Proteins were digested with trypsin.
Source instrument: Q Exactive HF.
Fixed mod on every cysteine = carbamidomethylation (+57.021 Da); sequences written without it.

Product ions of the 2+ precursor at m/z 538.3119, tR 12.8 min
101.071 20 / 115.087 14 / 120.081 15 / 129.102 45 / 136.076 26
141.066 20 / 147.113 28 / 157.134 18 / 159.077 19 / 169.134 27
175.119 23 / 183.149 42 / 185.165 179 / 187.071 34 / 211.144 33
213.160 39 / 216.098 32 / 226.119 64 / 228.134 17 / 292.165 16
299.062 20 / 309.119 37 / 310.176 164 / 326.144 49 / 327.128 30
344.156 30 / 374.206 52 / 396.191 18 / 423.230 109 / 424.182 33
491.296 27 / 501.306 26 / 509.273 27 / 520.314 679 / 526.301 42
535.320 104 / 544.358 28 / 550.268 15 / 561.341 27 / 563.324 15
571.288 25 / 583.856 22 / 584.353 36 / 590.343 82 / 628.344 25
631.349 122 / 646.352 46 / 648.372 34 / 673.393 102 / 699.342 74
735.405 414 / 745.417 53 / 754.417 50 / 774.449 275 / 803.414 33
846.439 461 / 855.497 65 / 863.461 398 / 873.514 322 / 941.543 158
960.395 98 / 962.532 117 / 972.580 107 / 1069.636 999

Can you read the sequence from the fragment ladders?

Charge 2+ and m/z 538.3119 put the neutral mass of the precursor at 1074.609 Da.

The y ions, taken from the C-terminus, build up from water plus a proton (19.018):
y1 147.113: +128.095 = K
y2 310.176: +163.063 = Y
y4 520.314: +210.138 = possibly L/I + P
y5 648.372: +128.058 = Q
y6 735.405: +87.033 = S
y7 863.461: +128.056 = Q
y8 962.532: +99.071 = V
The last y ion falls 113.08 short of MH+, which corresponds to L/I

Reading, N- to C-terminus: LVQSQ<gap 210.138>YK (unresolved stretches are given as masses). Each L may be isoleucine.

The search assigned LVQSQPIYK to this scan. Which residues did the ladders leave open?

210.138 = PI (calculated 210.137)
Total: 1074.607 Da calculated, 1074.609 Da from the precursor.

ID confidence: very high
Ion assignments: imm Q 101.071, y1-H2O 129.102, imm Y 136.076, y1 147.113, PI-CO internal 183.149, a2 185.165, PI internal 211.144, b2 213.160, QS internal 216.098, QP internal 226.119, VQ internal 228.134, y2-H2O 292.165, y2 310.176, QSQ-H2O internal 326.144, QSQ internal 344.156, PIY internal 374.206, y7-H2O^2 423.230, y4 520.314, y5-NH3 631.349, y5 648.372, y6 735.405, y7-NH3 846.439, y7 863.461, y8 962.532
Likely also present: ADEPQPVVTEQIRK (3+), giving b2 187.071, y4 544.358, y6 774.449, y7 873.514, y8 972.580, y9 1069.636